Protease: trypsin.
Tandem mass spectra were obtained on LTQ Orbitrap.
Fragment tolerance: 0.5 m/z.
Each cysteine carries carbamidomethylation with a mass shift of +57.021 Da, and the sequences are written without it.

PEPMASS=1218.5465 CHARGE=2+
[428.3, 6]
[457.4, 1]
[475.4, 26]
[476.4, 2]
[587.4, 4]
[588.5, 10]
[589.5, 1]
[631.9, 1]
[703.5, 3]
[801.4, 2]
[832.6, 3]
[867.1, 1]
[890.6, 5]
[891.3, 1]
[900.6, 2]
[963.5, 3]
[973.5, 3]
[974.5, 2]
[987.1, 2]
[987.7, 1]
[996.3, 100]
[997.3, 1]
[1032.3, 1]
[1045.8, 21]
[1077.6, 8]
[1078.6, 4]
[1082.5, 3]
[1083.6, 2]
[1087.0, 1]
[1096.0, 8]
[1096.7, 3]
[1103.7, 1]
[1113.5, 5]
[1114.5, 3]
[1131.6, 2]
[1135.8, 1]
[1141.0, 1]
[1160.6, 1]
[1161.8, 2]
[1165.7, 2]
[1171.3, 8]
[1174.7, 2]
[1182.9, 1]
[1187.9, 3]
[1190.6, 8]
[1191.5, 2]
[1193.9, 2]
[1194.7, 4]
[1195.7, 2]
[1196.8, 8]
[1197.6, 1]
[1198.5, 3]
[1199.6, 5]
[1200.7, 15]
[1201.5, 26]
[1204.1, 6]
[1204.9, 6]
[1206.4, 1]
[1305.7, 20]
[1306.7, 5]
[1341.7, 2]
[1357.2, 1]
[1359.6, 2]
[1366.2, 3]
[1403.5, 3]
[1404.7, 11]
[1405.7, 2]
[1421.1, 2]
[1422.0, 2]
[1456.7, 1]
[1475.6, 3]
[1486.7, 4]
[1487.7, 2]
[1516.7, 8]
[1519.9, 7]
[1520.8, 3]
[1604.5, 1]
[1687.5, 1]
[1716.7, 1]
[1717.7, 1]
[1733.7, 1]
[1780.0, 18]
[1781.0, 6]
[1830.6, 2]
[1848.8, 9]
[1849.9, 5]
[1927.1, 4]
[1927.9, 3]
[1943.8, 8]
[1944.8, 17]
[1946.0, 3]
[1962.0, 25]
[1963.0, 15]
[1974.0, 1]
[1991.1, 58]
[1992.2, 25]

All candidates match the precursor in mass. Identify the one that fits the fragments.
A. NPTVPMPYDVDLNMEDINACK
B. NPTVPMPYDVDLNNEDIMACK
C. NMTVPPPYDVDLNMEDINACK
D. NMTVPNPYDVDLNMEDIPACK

NMTVPNPYDVDLNMEDIPACK, labeled D.

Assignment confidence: 99%
Peak identities:
996.3 y(17)²⁺
1991.1 y(17)
475.4 y(4)
1962.0 b(17)
1992.2 y(17) iso1
1045.8 y(18)²⁺
1305.7 y(11)
1780.0 y(15)
1944.8 b(17)-NH3
1963.0 b(17) iso1
1404.7 y(12)
588.5 y(5)
1848.8 b(16)
1943.8 b(17)-H2O
1077.6 y(9)
1096.0 y(19)²⁺
1190.6 y(10)
1519.9 y(13)
428.3 b(4)-H2O
1781.0 y(15) iso1
890.6 y(15)²⁺
1113.5 b(10)-H2O
1306.7 y(11) iso1
1849.9 b(16) iso1
1078.6 y(9) iso1
1946.0 b(17)-NH3 iso1
963.5 y(8)
832.6 y(7)
703.5 y(6)
1520.8 y(13) iso1
1131.6 b(10)
987.1 y(17)-H2O²⁺
1161.8 y(20)²⁺
1405.7 y(12) iso1
1191.5 y(10) iso1
476.4 y(4) iso1
589.5 y(5) iso1